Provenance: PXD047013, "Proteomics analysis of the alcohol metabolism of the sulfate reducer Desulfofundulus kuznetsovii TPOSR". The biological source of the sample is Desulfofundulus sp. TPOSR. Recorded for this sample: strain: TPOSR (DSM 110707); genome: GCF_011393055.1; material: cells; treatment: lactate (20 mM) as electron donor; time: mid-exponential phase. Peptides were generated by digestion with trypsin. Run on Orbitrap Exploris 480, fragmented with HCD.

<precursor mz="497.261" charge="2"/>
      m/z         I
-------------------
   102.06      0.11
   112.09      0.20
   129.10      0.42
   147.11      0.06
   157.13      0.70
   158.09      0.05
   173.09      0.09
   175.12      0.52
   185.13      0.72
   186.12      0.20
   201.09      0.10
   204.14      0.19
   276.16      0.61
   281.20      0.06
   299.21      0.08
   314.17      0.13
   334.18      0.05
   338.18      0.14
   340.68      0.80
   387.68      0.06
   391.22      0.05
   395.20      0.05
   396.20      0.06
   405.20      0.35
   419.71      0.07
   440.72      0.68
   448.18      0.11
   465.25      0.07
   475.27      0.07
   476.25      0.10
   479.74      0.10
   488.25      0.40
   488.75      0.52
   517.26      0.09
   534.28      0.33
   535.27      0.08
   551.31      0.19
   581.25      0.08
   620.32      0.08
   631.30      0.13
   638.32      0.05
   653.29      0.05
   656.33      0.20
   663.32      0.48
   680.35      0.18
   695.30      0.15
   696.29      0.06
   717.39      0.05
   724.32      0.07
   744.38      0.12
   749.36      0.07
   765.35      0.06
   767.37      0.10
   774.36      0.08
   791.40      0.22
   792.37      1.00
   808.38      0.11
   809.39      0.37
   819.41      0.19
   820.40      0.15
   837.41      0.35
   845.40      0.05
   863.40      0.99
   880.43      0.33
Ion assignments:
- 102.06: immonium E
- 112.09: immonium R-NH3
- 157.13: a2
- 158.09: y1-NH3
- 173.09: int AE-CO
- 175.12: y1
- 185.13: b2
- 201.09: int AE
- 276.16: y4^2+
- 314.17: b3
- 338.18: y2
- 340.68: y5^2+
- 405.20: y6^2+
- 440.72: y7^2+
- 488.25: precursor-H2O^2+
- 488.75: precursor-NH3^2+
- 534.28: y4-NH3
- 551.31: y4
- 638.32: b6-H2O
- 656.33: b6
- 663.32: y5-NH3
- 680.35: y5
- 792.37: y6-NH3
- 809.39: y6
- 819.41: b7
- 863.40: y7-NH3
- 880.43: y7
Peptide call: LAEEGRYR, 99%
Chemical formula: C42H68N14O14
Theoretical neutral mass: 992.5039 Da
Bond coverage: 6 of 7
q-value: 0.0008
Observed mass: 992.507 Da
Residues whose order the peaks leave open: G5-R6